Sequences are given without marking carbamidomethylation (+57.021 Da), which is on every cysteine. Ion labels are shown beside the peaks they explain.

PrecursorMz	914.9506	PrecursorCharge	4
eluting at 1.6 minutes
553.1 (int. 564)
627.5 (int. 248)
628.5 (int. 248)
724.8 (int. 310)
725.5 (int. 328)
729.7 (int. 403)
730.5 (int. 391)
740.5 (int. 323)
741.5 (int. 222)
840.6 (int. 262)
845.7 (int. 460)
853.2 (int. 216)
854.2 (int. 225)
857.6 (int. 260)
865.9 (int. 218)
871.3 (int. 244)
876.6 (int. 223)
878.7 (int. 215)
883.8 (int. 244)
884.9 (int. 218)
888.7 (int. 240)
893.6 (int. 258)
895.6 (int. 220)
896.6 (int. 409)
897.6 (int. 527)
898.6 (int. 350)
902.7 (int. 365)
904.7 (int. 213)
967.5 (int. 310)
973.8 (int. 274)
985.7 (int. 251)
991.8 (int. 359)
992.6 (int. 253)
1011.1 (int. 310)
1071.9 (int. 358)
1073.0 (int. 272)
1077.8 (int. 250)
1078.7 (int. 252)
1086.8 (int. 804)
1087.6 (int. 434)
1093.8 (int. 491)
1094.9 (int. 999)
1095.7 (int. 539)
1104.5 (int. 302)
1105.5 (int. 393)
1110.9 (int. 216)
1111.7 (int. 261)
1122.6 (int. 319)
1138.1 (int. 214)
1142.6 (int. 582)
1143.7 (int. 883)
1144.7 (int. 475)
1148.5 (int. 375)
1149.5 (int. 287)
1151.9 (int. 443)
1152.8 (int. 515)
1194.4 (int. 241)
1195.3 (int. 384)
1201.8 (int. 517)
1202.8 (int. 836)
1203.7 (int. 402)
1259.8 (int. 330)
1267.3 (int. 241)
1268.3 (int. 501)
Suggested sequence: unidentified

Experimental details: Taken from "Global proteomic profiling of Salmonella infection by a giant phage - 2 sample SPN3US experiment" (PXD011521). Protease used: trypsin. Instrument | LTQ Orbitrap Velos. Fragment m/z values are accurate only to about 0.5.